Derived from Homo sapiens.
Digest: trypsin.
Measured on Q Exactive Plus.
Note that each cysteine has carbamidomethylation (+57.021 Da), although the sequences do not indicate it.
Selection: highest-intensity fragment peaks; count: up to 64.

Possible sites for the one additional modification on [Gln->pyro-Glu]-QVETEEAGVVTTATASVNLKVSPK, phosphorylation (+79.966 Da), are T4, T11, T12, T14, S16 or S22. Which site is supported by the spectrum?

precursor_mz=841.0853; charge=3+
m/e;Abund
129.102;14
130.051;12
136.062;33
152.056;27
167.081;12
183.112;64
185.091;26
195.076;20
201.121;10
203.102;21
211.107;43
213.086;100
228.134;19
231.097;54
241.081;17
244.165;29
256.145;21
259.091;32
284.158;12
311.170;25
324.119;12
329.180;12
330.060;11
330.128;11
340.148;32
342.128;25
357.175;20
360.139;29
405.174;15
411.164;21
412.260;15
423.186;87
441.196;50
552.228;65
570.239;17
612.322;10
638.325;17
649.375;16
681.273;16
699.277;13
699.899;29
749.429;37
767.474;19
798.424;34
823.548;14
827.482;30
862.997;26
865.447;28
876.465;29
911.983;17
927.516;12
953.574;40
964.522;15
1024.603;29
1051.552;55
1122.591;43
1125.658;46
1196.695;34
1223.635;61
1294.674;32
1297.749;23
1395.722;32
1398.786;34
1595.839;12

The fragment evidence, y3 at 411.164, y5 at 638.325 and y7 at 865.447, agrees with S22 but not with S16. Checked against y7 at 865.447, y9 at 1051.552 and y10 at 1122.591: S22 fits, no fit for T14. A modification at S22 accounts for y9 at 1051.552, y10 at 1122.591 and y11 at 1223.635, whereas one at T12 does not. S22 is the site: [Gln->pyro-Glu]-QVETEEAGVVTTATASVNLKVS[Phospho]PK.

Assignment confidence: secure, 99%
Peak assignments:
y1-H2O: 129.102
a2: 183.112
internal TT-H2O: 185.091
internal VT: 201.121
internal TT: 203.102
b2: 211.107
internal ET-H2O: 213.086
internal NL: 228.134
internal ET: 231.097
internal EE-H2O: 241.081
y2: 244.165
internal EE: 259.091
internal EEA: 330.128
b3: 340.148
internal ETE-H2O: 342.128
internal EAGV: 357.175
internal ETE: 360.139
y3: 411.164
b4-H2O: 423.186
b4: 441.196
b5-H2O: 552.228
b5: 570.239
y11++: 612.322
y5: 638.325
y13-H3PO4++: 649.375
b6-H2O: 681.273
b6: 699.277
y14-H3PO4++: 699.899
y15-H3PO4++: 749.429
y7-H3PO4: 767.474
y15++: 798.424
y17-H3PO4++: 827.482
y18-H3PO4++: 862.997
y7: 865.447
y17++: 876.465
y18++: 911.983
y19-H3PO4++: 927.516
y9-H3PO4: 953.574
y8: 964.522
y10-H3PO4: 1024.603
y9: 1051.552
y10: 1122.591
y11-H3PO4: 1125.658
y12-H3PO4: 1196.695
y11: 1223.635
y12: 1294.674
y13-H3PO4: 1297.749
y13: 1395.722
y14-H3PO4: 1398.786
y15: 1595.839